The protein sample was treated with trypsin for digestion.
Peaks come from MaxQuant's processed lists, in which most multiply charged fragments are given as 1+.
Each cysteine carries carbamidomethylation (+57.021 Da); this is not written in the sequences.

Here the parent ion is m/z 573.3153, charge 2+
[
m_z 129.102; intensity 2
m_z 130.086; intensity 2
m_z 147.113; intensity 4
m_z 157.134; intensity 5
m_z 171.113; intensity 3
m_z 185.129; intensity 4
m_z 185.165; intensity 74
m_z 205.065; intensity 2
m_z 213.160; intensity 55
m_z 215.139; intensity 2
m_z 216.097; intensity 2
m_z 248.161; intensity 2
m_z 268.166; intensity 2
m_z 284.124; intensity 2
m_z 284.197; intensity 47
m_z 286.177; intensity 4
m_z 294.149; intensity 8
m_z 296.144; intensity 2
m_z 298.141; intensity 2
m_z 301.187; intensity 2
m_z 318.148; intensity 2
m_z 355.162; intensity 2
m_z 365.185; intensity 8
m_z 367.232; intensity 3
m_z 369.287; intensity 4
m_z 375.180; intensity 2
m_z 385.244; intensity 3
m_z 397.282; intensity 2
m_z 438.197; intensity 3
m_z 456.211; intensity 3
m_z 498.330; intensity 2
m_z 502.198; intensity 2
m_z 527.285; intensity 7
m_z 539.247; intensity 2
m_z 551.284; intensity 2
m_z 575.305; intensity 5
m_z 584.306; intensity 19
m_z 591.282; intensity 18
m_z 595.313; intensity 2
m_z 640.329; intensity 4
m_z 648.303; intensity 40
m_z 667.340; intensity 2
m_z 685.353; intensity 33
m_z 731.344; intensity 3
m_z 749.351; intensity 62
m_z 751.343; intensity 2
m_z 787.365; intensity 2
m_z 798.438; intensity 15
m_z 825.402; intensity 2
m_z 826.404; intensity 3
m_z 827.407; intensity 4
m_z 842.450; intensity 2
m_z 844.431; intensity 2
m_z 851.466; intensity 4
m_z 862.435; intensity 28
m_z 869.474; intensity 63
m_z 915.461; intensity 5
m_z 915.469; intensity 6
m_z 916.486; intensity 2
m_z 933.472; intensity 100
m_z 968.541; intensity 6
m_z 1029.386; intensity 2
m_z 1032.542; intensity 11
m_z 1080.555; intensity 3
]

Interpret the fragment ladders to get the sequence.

Precursor neutral mass is 1144.616 Da (m/z 573.3153, charge state 2+).

y series (read from the C-terminus; start 19.018, water plus a proton):
y1 147.113: +128.095 = K
y2 294.149: +147.036 = M(+15.99)
y3 365.185: +71.036 = A
y5 591.282: +226.097 = maybe E + P; order not shown
y6 648.303: +57.021 = G
y7 749.351: +101.048 = T
y8 862.435: +113.084 = L/I
y9 933.472: +71.037 = A
y10 1032.542: +99.070 = V
MH+ minus the last y ion: 113.08 = L/I

For the b series, read from the N-terminus and start from a proton (1.007):
b2 213.160: +212.153 = maybe L/I + V; order not shown
b3 284.197: +71.037 = A
b4 397.282: +113.085 = L/I
b5 498.330: +101.048 = T

Partial sequence: LVALTG(226.097 Da)AM(+15.99)K. Leu and Ile weigh the same, so both are written L.

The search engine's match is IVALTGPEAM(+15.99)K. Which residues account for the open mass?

Gap 226.097 -> PE (226.095)
The peptide's calculated mass is 1144.616 Da.

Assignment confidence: 0.99
Matched peaks:
ion	m/z
y1-H2O	129.102
y1-NH3	130.086
y1	147.113
internal AL-CO	157.134
internal VA	171.113
internal AL	185.129
a2	185.165
b2	213.160
internal LT	215.139
internal ALT-H2O	268.166
internal GPE	284.124
b3	284.197
internal ALT	286.177
y2	294.149
y5^2+	296.144
internal PEA	298.141
y3-CH4SO	301.187
internal GPEA	355.162
y3	365.185
a4	369.287
y7^2+	375.180
internal VALT	385.244
b4	397.282
b5	498.330
y5-CH4SO	527.285
y6-CH4SO	584.306
y5	591.282
y6	648.303
y7-CH4SO	685.353
y7-H2O	731.344
y7	749.351
y8-CH4SO	798.438
y8-H2O	844.431
y8	862.435
y9-CH4SO	869.474
y9-H2O	915.461
y9	933.472
y10-CH4SO	968.541
y10	1032.542